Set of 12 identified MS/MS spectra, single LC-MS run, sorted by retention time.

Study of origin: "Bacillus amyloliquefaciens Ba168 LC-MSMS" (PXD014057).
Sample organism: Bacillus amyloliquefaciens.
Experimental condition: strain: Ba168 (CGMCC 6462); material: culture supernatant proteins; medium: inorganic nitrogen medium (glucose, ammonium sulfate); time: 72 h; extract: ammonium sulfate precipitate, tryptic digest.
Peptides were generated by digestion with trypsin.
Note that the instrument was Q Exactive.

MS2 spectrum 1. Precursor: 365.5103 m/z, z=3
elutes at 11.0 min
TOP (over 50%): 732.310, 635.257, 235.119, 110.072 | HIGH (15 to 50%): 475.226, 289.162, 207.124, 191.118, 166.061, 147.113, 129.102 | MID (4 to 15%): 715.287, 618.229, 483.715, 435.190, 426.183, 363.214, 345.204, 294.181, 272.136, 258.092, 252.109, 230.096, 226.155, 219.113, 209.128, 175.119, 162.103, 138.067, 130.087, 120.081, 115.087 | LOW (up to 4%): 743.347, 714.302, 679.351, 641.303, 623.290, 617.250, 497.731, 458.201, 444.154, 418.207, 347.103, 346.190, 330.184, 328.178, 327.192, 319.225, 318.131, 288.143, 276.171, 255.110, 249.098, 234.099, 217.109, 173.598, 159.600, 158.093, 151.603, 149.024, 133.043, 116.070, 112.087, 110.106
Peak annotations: imm H at 110.072 | imm R-NH3 at 112.087 | imm C(cam) at 133.043 | y(1)-NH3+ at 158.093 | b(3)-NH3++ at 173.598 | y(1)+ at 175.119 | int PH-CO at 207.124 | b(2)-NH3+ at 209.128 | b(2)+ at 226.155 | int PC[+57.0215]-CO at 230.096 | int PH at 235.119 | int PC[+57.0215] at 258.092 | y(2)-NH3+ at 272.136 | y(2)+ at 289.162 | y(5)++ at 318.131 | b(3)-H2O+ at 345.204 | b(3)-NH3+ at 346.190 | int C[+57.0215]GE at 347.103 | b(3)+ at 363.214 | y(3)+ at 418.207 | y(7)-H2O++ at 426.183 | y(7)++ at 435.190 | int PC[+57.0215]GE at 444.154 | y(4)-NH3+ at 458.201 | y(4)+ at 475.226 | y(8)++ at 483.715 | y(5)-H2O+ at 617.250 | y(5)-NH3+ at 618.229 | y(5)+ at 635.257 | y(6)-H2O+ at 714.302 | y(6)-NH3+ at 715.287 | y(6)+ at 732.310
Proposed peptides:
1. KPHPC[+57.0215]GENR - 0.99
Mass error: +0.3 ppm | Measured neutral mass: 1093.509 Da

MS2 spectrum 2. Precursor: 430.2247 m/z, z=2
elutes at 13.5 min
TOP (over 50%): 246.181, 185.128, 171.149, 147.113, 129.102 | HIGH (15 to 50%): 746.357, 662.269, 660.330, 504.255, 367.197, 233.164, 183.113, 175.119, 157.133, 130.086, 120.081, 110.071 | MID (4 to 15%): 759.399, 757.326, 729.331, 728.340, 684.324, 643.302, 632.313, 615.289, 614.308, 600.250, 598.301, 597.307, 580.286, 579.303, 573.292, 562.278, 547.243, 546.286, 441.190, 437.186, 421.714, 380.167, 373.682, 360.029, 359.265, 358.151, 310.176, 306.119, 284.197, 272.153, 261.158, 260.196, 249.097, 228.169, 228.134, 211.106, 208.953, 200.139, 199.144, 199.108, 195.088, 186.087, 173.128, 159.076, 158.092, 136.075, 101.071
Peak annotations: imm Q at 101.071 | imm H at 110.071 | y(1)-H2O+ at 129.102 | y(1)-NH3+ at 130.086 | imm Y at 136.075 | y(1)+ at 147.113 | a(2)+ at 200.139 | b(2)-NH3+ at 211.106 | b(2)+ at 228.134 | y(2)+ at 310.176 | int HGY at 358.151 | y(3)+ at 367.197 | y(6)++ at 373.682 | int NQH at 380.167 | precursor-NH3++ at 421.714 | int NQHG at 437.186 | y(4)+ at 504.255 | y(5)-NH3+ at 615.289 | y(5)+ at 632.313 | y(6)-NH3+ at 729.331 | y(6)+ at 746.357
Proposed peptides:
1. LNQHGYK - 0.99
Mass error: +0.1 ppm | Measured neutral mass: 858.435 Da

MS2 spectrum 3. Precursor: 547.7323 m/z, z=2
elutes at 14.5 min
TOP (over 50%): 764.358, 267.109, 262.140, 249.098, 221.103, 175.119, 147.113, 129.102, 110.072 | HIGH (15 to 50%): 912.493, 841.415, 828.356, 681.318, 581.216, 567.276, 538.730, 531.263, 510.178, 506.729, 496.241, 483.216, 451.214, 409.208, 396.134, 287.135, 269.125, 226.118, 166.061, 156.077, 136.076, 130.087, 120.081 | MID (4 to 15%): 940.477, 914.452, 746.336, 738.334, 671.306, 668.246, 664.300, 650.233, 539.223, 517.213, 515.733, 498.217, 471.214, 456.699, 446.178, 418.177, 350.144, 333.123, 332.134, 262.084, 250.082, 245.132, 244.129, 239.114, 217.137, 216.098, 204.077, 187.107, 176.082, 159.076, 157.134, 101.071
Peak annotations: imm H at 110.072 | imm F at 120.081 | y(1)-H2O+ at 129.102 | y(1)-NH3+ at 130.087 | y(1)+ at 147.113 | int AS at 159.076 | a(2)+ at 239.114 | y(2)-H2O+ at 244.129 | b(2)-H2O+ at 249.098 | int M[+15.9949]N at 262.084 | y(2)+ at 262.140 | b(2)+ at 267.109 | int M[+15.9949]NA at 333.123 | b(3)-CH4SO+ at 350.144 | b(3)-H2O+ at 396.134 | y(3)+ at 409.208 | y(8)-CH4SO++ at 451.214 | y(8)++ at 483.216 | y(4)+ at 496.241 | b(4)-H2O+ at 510.178 | precursor-CH4SO++ at 515.733 | precursor-H2O++ at 538.730 | precursor-NH3++ at 539.223 | y(5)+ at 567.276 | b(5)-H2O+ at 581.216 | y(6)-NH3+ at 664.300 | b(6)-H2O+ at 668.246 | y(6)+ at 681.318 | y(7)-CH4SO+ at 764.358 | y(7)+ at 828.356
Proposed peptides:
1. EHM[+15.9949]NASFDK - 0.99
Mass error: +0.2 ppm | Measured neutral mass: 1093.450 Da

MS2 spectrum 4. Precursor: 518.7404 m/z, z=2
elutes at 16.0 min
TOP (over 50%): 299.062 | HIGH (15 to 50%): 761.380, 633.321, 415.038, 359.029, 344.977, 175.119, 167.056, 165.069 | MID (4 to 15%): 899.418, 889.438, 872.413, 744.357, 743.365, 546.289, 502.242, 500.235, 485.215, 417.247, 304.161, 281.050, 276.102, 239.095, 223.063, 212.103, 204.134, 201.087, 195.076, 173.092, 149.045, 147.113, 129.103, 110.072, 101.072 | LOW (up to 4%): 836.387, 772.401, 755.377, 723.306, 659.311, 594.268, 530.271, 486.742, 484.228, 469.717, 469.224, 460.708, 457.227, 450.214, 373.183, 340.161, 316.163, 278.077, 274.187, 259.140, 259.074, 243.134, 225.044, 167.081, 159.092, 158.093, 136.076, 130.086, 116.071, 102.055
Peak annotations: imm Q at 101.072 | imm E at 102.055 | y(1)-NH3+ at 158.093 | y(1)+ at 175.119 | b(2)-CH4SO+ at 212.103 | b(2)-NH3+ at 259.074 | b(2)+ at 276.102 | y(2)+ at 304.161 | b(3)-CH4SO+ at 340.161 | y(3)+ at 417.247 | precursor-CH4SO++ at 486.742 | y(4)+ at 546.289 | y(5)+ at 633.321 | y(6)-H2O+ at 743.365 | y(6)-NH3+ at 744.357 | y(6)+ at 761.380 | y(7)-NH3+ at 872.413 | y(7)+ at 889.438
Proposed peptides:
1. M[+15.9949]QQSELER - 0.99
Mass error: +0.7 ppm | Measured neutral mass: 1035.466 Da

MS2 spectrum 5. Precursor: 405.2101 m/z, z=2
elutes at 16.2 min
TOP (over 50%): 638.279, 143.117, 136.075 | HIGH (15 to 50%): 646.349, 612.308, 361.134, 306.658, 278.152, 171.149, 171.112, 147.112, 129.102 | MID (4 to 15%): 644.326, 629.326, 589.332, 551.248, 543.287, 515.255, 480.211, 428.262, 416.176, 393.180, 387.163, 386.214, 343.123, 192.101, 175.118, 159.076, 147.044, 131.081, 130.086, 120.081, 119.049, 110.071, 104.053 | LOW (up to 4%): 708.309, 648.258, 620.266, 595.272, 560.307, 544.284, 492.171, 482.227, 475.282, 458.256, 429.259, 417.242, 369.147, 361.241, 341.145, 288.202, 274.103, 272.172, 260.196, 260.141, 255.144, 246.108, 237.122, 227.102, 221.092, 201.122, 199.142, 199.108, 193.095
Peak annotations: y(1)-H2O+ at 129.102 | y(1)-NH3+ at 130.086 | imm Y at 136.075 | y(1)+ at 147.112 | a(2)+ at 193.095 | b(2)+ at 221.092 | y(2)+ at 260.196 | y(3)+ at 361.241 | int GNNT at 387.163 | y(4)-NH3+ at 458.256 | y(4)+ at 475.282 | y(5)+ at 589.332 | y(6)-NH3+ at 629.326 | y(6)+ at 646.349
Proposed peptides:
1. YGNNTLK - 0.99
Mass error: -2.8 ppm | Measured neutral mass: 808.406 Da

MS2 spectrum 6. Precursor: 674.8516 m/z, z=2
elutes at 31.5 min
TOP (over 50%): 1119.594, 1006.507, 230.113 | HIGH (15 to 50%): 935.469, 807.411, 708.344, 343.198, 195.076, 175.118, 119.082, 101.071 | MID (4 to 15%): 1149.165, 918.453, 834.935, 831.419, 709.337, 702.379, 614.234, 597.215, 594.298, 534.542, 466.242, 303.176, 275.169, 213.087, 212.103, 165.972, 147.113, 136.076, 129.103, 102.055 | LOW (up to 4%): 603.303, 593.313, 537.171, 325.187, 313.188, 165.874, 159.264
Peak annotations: imm Q at 101.071 | imm Y at 136.076 | y(1)+ at 175.118 | b(2)-H2O+ at 212.103 | b(2)-NH3+ at 213.087 | b(2)+ at 230.113 | y(2)+ at 303.176 | int QLA at 313.188 | b(3)-H2O+ at 325.187 | b(3)+ at 343.198 | y(3)+ at 466.242 | y(4)+ at 594.298 | y(5)+ at 708.344 | y(6)+ at 807.411 | y(7)-NH3+ at 918.453 | y(7)+ at 935.469 | y(8)+ at 1006.507 | y(9)+ at 1119.594
Proposed peptides:
1. TQLAQVNQYQR - 0.99
Mass error: -0.6 ppm | Measured neutral mass: 1347.689 Da

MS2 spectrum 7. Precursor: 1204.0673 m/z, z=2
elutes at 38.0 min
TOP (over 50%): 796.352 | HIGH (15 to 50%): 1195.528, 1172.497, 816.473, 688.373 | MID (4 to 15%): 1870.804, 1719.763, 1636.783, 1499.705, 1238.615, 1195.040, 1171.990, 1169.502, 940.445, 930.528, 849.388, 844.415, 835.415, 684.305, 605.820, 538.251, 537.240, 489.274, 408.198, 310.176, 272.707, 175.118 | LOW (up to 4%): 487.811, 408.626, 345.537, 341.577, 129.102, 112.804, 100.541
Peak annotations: y(1)+ at 175.118 | b(4)+ at 408.198 | y(5)+ at 489.274 | b(5)+ at 537.240 | b(6)+ at 684.305 | y(7)+ at 688.373 | y(9)+ at 940.445 | b(10)+ at 1169.502 | precursor-H2O++ at 1195.040 | precursor-NH3++ at 1195.528 | y(12)+ at 1238.615 | y(14)+ at 1499.705 | y(15)+ at 1636.783 | b(15)+ at 1719.763
Proposed peptides:
1. AAQHEFSHNFGLQHDAQGSGIR - 0.90
Mass error: -0.5 ppm | Measured neutral mass: 2406.120 Da

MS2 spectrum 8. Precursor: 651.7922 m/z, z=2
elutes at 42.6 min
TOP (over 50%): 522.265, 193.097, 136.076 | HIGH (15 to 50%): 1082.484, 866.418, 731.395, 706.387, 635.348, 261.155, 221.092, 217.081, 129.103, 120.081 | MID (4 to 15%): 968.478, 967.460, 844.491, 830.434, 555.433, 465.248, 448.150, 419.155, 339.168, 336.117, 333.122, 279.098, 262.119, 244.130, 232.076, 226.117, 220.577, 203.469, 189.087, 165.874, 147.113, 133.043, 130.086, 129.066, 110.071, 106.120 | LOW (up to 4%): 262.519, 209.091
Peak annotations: imm F at 120.081 | y(1)-H2O+ at 129.103 | y(1)-NH3+ at 130.086 | imm C(cam) at 133.043 | imm Y at 136.076 | y(1)+ at 147.113 | int DT-CO at 189.087 | a(2)+ at 193.097 | int DT at 217.081 | b(2)+ at 221.092 | int C[+57.0215]A at 232.076 | y(2)-NH3+ at 244.130 | y(2)+ at 261.155 | int FN at 262.119 | int YD at 279.098 | int TC[+57.0215]A at 333.122 | b(3)+ at 336.117 | b(4)-H2O+ at 419.155 | int DTC[+57.0215]A at 448.150 | y(4)+ at 465.248 | y(5)+ at 522.265 | y(6)+ at 635.348 | y(7)+ at 706.387 | y(8)+ at 866.418 | y(9)+ at 967.460 | y(10)+ at 1082.484
Proposed peptides:
1. GYDTC[+57.0215]AIGGFNK - 0.99
Mass error: -0.9 ppm | Measured neutral mass: 1301.570 Da

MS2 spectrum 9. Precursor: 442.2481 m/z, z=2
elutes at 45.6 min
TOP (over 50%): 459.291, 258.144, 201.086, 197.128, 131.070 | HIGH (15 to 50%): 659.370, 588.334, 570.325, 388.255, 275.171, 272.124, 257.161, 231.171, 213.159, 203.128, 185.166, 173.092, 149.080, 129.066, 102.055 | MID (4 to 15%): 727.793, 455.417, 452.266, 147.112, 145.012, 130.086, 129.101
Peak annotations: imm E at 102.055 | y(1)-H2O+ at 129.101 | y(1)-NH3+ at 130.086 | y(1)+ at 147.112 | int AE-CO at 173.092 | a(2)+ at 197.128 | int AE at 201.086 | y(2)-H2O+ at 257.161 | y(2)-NH3+ at 258.144 | int AEA at 272.124 | y(2)+ at 275.171 | y(3)+ at 388.255 | y(4)+ at 459.291 | y(5)-H2O+ at 570.325 | y(5)+ at 588.334 | y(6)+ at 659.370
Proposed peptides:
1. [-17.0265]-QIAEALQK - 0.99
Mass error: +0.6 ppm | Measured neutral mass: 882.482 Da

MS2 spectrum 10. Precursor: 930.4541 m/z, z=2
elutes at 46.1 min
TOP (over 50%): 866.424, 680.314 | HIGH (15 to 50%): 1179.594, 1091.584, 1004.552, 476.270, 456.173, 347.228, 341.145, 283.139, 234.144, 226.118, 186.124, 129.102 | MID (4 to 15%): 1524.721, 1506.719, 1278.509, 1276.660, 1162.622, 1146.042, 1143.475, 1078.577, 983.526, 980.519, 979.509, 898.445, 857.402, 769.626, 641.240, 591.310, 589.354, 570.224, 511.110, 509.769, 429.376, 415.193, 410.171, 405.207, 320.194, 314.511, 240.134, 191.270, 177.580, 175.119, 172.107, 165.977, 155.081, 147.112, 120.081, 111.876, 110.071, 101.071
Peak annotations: a(2)+ at 101.071 | y(1)-H2O+ at 129.102 | y(1)+ at 147.112 | int PG at 155.081 | b(3)+ at 226.118 | y(2)+ at 234.144 | b(4)+ at 283.139 | int PGAD at 341.145 | y(3)+ at 347.228 | int PGADD at 456.173 | y(4)+ at 476.270 | y(5)+ at 589.354 | y(18)++ at 866.424 | y(10)+ at 1004.552 | y(11)+ at 1091.584 | y(12)+ at 1162.622 | y(13)+ at 1276.660 | y(15)+ at 1506.719
Proposed peptides:
1. GAPGADDNASGTSAVLEISK - 0.99
Mass error: +1.5 ppm | Measured neutral mass: 1858.894 Da

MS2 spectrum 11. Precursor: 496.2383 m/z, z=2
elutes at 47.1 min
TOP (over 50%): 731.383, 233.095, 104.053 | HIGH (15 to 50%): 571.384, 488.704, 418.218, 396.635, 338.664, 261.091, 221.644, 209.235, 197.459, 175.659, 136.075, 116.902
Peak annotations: imm M at 104.053 | a(2)+ at 233.095 | b(2)+ at 261.091 | y(3)+ at 418.218 | y(6)+ at 731.383
Proposed peptides:
1. MEAEIWGR - 0.90
Mass error: +2.8 ppm | Measured neutral mass: 990.462 Da

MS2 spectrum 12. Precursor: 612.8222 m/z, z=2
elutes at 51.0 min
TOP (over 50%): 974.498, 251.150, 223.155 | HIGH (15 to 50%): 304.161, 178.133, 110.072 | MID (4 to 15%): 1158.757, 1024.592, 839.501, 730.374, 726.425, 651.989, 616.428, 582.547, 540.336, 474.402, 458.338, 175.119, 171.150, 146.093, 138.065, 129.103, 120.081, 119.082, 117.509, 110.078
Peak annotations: imm H at 110.072 | imm F at 120.081 | y(1)+ at 175.119 | a(2)+ at 223.155 | b(2)+ at 251.150 | y(2)+ at 304.161 | y(6)+ at 730.374 | y(8)+ at 974.498
Proposed peptides:
1. HLPFPITDER - 0.90
Mass error: -0.0 ppm | Measured neutral mass: 1223.630 Da